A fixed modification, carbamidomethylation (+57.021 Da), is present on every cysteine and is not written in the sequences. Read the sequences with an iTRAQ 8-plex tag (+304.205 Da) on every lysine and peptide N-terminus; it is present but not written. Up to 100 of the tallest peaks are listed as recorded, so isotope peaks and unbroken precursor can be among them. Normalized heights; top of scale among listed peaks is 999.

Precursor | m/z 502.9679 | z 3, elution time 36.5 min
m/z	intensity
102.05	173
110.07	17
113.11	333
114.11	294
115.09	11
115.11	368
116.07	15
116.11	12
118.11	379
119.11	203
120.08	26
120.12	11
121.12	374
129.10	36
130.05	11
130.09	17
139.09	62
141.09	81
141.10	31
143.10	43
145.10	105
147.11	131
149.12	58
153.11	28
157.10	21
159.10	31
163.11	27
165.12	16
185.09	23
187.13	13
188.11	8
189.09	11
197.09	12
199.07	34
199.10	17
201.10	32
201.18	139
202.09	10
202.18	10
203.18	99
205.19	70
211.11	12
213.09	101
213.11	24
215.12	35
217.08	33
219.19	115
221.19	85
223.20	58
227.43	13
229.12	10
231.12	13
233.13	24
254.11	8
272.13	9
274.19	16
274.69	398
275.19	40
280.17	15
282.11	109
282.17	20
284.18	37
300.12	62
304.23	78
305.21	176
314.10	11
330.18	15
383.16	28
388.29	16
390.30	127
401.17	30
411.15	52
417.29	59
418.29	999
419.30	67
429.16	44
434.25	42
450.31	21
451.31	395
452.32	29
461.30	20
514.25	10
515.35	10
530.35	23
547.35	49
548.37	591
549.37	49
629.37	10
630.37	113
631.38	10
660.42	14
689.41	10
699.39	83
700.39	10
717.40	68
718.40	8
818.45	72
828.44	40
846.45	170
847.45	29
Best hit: LPDSEIPK
Match probability: 99%
Close rivals: none close
Chemical formula: C54[13C]14H115N15[15N]2O20; Matched intensity: 74%; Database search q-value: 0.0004; Stretches of unproven order: none
Fragment matches: y1 451.31 | y2 548.37 | y2++ 274.69 | b1 418.29 | b2 515.35 | b3 630.37 | b4 717.40 | b5 846.45 | y2-H2O 530.35 | b4-H2O 699.39 | b5-H2O 828.44 | a1 390.30 | a4 689.41 | a5 818.45 | PD-CO internal 185.09 | SE-CO internal 189.09 | SE-H2O internal 199.07 | PD internal 213.09 | SE internal 217.08 | PDS-H2O internal 282.11 | PDS internal 300.12 | PDSE internal 429.16 | immonium E 102.05 | intact tag 305.21 | reporter ion 113.11 | reporter ion 114.11 | reporter ion 115.11 | reporter ion 116.11 | reporter ion 118.11 | reporter ion 119.11 | reporter ion 120.12 | reporter ion 121.12 | y2++ isotope 275.19 | b1 isotope 419.30 | y1 isotope 452.32 | y2 isotope 549.37 | b3 isotope 631.38 | b4-H2O isotope 700.39 | b4 isotope 718.40 | b5 isotope 847.45

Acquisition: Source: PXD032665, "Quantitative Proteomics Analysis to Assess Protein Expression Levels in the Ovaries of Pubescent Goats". Organism of origin: Capra hircus. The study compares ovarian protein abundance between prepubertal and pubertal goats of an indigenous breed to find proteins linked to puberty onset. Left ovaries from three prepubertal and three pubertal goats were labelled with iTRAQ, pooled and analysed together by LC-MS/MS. The sample: strain: Anhui white goat; material: ovary; itraq mix: prepubertal and pubertal ovaries. Peptides were produced with trypsin as the protease. Acquisition was done on Q Exactive HF.